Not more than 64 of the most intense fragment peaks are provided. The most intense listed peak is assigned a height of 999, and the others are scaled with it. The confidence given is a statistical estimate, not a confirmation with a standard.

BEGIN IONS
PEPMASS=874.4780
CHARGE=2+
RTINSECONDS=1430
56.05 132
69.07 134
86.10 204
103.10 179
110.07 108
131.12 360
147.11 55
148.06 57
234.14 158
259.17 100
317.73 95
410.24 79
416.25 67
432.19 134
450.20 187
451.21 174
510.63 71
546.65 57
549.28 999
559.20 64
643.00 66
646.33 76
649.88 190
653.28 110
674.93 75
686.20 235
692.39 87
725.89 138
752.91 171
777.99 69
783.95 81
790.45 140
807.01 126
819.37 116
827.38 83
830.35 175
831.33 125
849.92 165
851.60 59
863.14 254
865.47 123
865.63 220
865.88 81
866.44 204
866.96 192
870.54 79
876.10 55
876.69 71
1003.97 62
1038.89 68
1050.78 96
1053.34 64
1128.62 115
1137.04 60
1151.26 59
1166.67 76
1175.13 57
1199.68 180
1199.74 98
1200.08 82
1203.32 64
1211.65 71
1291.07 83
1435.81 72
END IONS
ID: (fo)-VNAHVPVNVVATIQMK (prob. 30%)
Measured neutral mass: 1746.941 Da
Ions assigned: 86.10 [immonium L/I] | 110.07 [immonium H] | 147.11 [y1] | 432.19 [b4-H2O] | 450.20 [b4] | 549.28 [b5] | 646.33 [b6] | 649.88 [y12++] | 790.45 [y7] | 865.47 [p-H2O++] | 1128.62 [b11] | 1199.68 [y11] | 1211.65 [b12-H2O] | 1435.81 [y13]

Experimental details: Proteolytic enzyme: trypsin. The method of fragmentation was CID.